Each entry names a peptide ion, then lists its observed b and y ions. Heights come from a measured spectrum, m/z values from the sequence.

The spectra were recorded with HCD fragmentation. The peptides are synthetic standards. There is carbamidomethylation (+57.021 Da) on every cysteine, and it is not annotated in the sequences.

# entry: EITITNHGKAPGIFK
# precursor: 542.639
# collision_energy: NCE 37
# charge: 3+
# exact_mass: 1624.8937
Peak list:
    147.113: 514 y1
    243.134: 166 b2
    281.173: 66 y5++
    294.181: 1000 y2
    344.182: 24 b3
    407.265: 57 y3
    464.287: 102 y4
    477.780: 677 y9++
    534.801: 219 y10++
    561.340: 843 y5
    585.325: 700 y11++
    610.325: 32 b12++
    632.377: 343 y6
    641.867: 205 y12++
    692.391: 423 y13++
    760.472: 109 y7
    817.493: 560 y8
    954.552: 252 y9
    1068.595: 62 y10
    1169.643: 98 y11

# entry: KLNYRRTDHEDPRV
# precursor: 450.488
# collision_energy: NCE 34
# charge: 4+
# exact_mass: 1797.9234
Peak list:
    118.086: 8 y1
    186.124: 12 y3++
    274.187: 7 y2
    349.861: 40 b8+++
    371.240: 1000 y3
    376.688: 12 y6++
    395.548: 9 b9+++
    427.553: 6 y10+++
    434.201: 5 y7++
    438.562: 22 b10+++
    476.904: 145 b11+++
    486.267: 10 y4
    519.922: 16 y12+++
    524.288: 74 b8++
    557.617: 89 y13+++
    561.289: 7 b13+++
    562.776: 4 y9++
    592.818: 26 b9++
    615.310: 33 y5
    657.339: 5 b10++
    714.853: 8 b11++
    752.369: 70 y6

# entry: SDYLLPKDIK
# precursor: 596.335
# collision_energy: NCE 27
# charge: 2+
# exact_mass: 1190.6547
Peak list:
    147.113: 362 y1
    203.066: 130 b2
    260.197: 1000 y2
    366.130: 593 b3
    375.224: 52 y3
    409.226: 14 b7++
    413.773: 31 y7++
    479.214: 397 b4
    495.305: 315 y8++
    503.319: 19 y4
    552.819: 57 y9++
    592.298: 233 b5
    600.372: 841 y5
    689.350: 27 b6
    713.456: 422 y6
    826.540: 177 y7
    932.472: 442 b8
    989.603: 55 y8
    1045.556: 46 b9